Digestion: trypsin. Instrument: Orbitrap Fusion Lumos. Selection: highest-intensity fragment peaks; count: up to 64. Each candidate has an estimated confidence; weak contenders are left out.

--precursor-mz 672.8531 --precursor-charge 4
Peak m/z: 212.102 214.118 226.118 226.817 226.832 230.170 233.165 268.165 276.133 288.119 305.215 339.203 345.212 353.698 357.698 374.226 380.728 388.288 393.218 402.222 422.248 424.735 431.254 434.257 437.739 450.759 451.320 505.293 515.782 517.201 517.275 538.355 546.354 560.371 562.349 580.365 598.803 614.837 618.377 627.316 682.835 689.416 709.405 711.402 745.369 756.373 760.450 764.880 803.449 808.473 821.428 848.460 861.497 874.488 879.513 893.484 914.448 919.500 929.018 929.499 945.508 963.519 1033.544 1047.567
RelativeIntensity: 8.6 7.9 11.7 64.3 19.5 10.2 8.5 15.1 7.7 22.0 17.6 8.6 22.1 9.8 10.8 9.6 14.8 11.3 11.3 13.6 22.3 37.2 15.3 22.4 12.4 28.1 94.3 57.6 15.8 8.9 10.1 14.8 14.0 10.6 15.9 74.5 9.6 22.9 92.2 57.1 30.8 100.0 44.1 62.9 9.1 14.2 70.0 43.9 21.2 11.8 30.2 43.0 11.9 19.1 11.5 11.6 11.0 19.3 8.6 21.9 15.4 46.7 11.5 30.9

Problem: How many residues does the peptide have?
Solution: 19 residues in total.

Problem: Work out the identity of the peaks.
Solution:
- y_1 +K(+304.21), 451.320
- y_2 +E, 580.365
- y_3 +M, 711.402
- y_4 +H, 848.460
- y_4 2+, 424.735
- y_5 +A, 919.500
- y_6 +N, 1033.544
- y_6 2+, 517.275
- y_7 2+ +Y, 598.803
- y_8 2+ +G, 627.316
- y_10 2+ +FQ, 764.880
- y_11 2+ +L, 821.428
- y_13 2+ +GE, 914.448
- b_1 +(+304.21)-E, 434.257
- b_2 +A, 505.293
- b_3 +L, 618.377
- b_4 +A, 689.416
- b_5 +A, 760.450
- b_6 +T, 861.497
- b_8 +GE, 1047.567
- y_2-H2O, 562.349
- y_9-NH3 2+, 682.835
- y_10-NH3 2+, 756.373
- int. FQ, 276.133
- int. TGE, 288.119
- intact tag, 305.215

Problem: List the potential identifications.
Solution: (+304.21)-EALAATGELFQGYNAHMEK(+304.21)
Probability: 99%

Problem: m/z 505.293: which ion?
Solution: Ion: b_2. m/z: 505.293. Corresponds to the first 2 residues (EA), charge 1+.

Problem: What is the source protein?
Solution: Uncharacterized protein (Bd3477, Q6MHR3), residues 19 to 37.

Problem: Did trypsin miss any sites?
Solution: No missed sites.